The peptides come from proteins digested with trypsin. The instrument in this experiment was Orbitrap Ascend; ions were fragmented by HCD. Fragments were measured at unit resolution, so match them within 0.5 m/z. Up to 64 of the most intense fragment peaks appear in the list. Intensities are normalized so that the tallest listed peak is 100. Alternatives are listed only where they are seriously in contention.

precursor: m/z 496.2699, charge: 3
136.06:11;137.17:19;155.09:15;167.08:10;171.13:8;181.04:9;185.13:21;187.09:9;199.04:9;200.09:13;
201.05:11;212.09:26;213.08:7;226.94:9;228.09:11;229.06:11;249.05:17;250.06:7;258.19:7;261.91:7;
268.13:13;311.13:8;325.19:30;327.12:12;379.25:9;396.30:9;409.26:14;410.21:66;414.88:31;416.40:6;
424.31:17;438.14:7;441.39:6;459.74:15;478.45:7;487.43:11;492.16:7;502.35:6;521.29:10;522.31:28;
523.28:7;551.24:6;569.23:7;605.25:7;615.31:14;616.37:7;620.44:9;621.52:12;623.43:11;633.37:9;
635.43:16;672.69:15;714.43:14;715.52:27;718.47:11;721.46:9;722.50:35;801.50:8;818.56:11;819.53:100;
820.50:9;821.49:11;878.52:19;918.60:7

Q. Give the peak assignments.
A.
  185.13 y1 +R[Label:13C(6)15N(4)]
  522.31 y4 +SNK[Label:13C(6)15N(2)]
  261.91 y4^2
  635.43 y5 +I
  722.50 y6 +S
  819.53 y7 +P
  410.21 y7^2
  918.60 y8 +V
  459.74 y8^2
  414.88 y11^3 +PNL
  569.23 b5
  438.14 b4-H2O
  551.24 b5-H2O
  523.28 y4+i
  820.50 y7+i

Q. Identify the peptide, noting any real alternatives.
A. EDPNLVPSISNK[Label:13C(6)15N(2)]R[Label:13C(6)15N(4)]
Conf.: 0.99

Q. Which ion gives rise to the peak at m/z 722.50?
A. The ion at m/z 722.50 is y6, corresponding to the last 6 residues (SISNKR), charge 1+.

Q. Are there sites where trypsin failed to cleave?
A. No missed cleavages.

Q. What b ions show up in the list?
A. b5.